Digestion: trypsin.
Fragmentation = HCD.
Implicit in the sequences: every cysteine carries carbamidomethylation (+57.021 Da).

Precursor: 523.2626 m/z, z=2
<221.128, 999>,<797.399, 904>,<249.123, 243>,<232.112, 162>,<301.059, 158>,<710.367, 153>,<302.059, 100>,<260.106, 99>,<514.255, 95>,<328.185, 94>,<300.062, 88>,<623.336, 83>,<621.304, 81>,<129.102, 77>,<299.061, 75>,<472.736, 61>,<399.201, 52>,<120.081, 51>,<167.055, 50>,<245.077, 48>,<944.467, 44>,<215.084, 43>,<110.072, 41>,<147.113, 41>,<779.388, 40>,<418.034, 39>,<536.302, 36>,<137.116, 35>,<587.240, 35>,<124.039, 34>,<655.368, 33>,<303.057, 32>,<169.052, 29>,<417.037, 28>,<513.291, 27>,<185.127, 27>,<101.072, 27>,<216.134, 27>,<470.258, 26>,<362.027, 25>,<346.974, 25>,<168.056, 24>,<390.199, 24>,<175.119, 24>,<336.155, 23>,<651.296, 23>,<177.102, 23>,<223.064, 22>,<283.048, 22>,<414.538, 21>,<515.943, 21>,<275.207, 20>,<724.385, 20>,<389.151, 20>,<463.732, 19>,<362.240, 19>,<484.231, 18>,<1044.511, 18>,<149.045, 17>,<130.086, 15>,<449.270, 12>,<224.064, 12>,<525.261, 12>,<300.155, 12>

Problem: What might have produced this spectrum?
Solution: TFSSSSSSKK, almost certain

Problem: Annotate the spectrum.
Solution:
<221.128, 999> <a2>,<797.399, 904> <y8>,<249.123, 243> <b2>,<232.112, 162> <unknown>,<301.059, 158> <unknown>,<710.367, 153> <y7>,<302.059, 100> <unknown>,<260.106, 99> <unknown>,<514.255, 95> <precursor-H2O^2>,<328.185, 94> <unknown>,<300.062, 88> <unknown>,<623.336, 83> <y6>,<621.304, 81> <unknown>,<129.102, 77> <y1-H2O>,<299.061, 75> <unknown>,<472.736, 61> <y9^2>,<399.201, 52> <y8^2>,<120.081, 51> <imm(F)>,<167.055, 50> <unknown>,<245.077, 48> <unknown>,<944.467, 44> <y9>,<215.084, 43> <unknown>,<110.072, 41> <unknown>,<147.113, 41> <y1>,<779.388, 40> <y8-H2O>,<418.034, 39> <unknown>,<536.302, 36> <y5>,<137.116, 35> <unknown>,<587.240, 35> <unknown>,<124.039, 34> <unknown>,<655.368, 33> <unknown>,<303.057, 32> <unknown>,<169.052, 29> <unknown>,<417.037, 28> <unknown>,<513.291, 27> <unknown>,<185.127, 27> <unknown>,<101.072, 27> <unknown>,<216.134, 27> <int SK>,<470.258, 26> <unknown>,<362.027, 25> <unknown>,<346.974, 25> <unknown>,<168.056, 24> <unknown>,<390.199, 24> <y8-H2O^2>,<175.119, 24> <unknown>,<336.155, 23> <b3>,<651.296, 23> <unknown>,<177.102, 23> <unknown>,<223.064, 22> <unknown>,<283.048, 22> <unknown>,<414.538, 21> <unknown>,<515.943, 21> <unknown>,<275.207, 20> <y2>,<724.385, 20> <unknown>,<389.151, 20> <unknown>,<463.732, 19> <y9-H2O^2>,<362.240, 19> <y3>,<484.231, 18> <unknown>,<1044.511, 18> <unknown>,<149.045, 17> <unknown>,<130.086, 15> <y1-NH3>,<449.270, 12> <y4>,<224.064, 12> <unknown>,<525.261, 12> <unknown>,<300.155, 12> <unknown>

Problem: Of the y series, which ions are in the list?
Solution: y1, y2, y3, y4, y5, y6, y7, y8 and y9.

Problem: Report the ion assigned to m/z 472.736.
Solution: The peak at m/z 472.736 belongs to y9^2, i.e. the last 9 residues (FSSSSSSKK), charge 2+.